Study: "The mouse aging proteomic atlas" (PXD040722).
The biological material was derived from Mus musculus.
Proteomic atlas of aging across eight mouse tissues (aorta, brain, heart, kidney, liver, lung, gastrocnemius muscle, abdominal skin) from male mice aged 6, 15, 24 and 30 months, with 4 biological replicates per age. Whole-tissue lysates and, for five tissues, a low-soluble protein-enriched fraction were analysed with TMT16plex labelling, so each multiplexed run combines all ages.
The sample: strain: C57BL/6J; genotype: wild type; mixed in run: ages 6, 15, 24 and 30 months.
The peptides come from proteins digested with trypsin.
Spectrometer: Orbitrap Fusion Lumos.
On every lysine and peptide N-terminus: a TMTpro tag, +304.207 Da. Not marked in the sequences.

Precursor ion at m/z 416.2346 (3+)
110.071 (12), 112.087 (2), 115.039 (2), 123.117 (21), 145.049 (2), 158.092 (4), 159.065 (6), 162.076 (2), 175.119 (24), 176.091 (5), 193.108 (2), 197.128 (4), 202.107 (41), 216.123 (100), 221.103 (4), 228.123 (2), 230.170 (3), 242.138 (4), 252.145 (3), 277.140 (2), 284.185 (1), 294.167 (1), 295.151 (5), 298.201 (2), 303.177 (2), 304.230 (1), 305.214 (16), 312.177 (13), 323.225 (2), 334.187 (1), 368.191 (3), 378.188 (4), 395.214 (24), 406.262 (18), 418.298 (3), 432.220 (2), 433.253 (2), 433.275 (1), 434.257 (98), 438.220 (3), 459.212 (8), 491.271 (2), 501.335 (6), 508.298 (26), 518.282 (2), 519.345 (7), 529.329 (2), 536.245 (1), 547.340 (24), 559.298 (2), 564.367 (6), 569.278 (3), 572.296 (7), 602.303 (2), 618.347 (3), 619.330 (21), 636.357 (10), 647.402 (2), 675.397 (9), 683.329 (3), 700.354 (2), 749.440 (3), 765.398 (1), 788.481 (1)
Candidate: EIQLM[Oxidation]HR
Confidence in the match: near certain
Modifications: oxidation on M5 | Theoretical neutral mass: 1245.6824 Da | Error: -0.4 ppm | From protein: LLGL scribble cell polarity complex component 2 (Llgl2, Q3TJ91) | Protein's organism: Mus musculus
Fragment matches:
110.071 → imm(H)
112.087 → imm(R-NH3)
158.092 → y1-NH3
175.119 → y1
294.167 → y2-H2O
295.151 → y2-NH3
305.214 → intact tag
312.177 → y2
395.214 → y3-CH4SO
406.262 → a1
434.257 → b1
459.212 → y3
508.298 → y4-CH4SO
519.345 → a2
529.329 → b2-H2O
547.340 → b2
572.296 → y4
636.357 → y5-CH4SO
647.402 → a3
675.397 → b3
683.329 → y5-NH3
700.354 → y5
749.440 → y6-CH4SO
788.481 → b4